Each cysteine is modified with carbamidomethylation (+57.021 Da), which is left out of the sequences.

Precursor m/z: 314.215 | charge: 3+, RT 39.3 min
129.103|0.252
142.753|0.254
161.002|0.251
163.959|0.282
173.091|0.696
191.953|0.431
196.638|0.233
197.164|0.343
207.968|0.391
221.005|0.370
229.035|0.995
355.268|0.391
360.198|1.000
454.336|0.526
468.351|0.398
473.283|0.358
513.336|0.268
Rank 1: KLILIARN 90%
Elemental formula: C43H81N13O10; Theoretical neutral mass: 939.6229 Da; Intensity explained: 29%; Bonds covered: 3 of 7; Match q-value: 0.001; Source protein: 4-aminobutyrate aminotransferase, mitochondrial (ABAT, P80404); Protein positions: 452-459; Neutral mass: 939.623 Da; Order not shown by the fragments: K1-I3, A6-N8
Explained peaks: 360.198 = y3, 473.283 = y4, 355.268 = b3, 468.351 = b4

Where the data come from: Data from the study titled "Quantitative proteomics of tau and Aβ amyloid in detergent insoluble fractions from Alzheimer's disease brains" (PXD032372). Species sampled: Homo sapiens. Recorded for this sample: material: frontal cortex; clinical group: Alzheimer's disease. For digestion, Lys-N was used. MS2 spectra: HCD, acquired on Orbitrap Eclipse.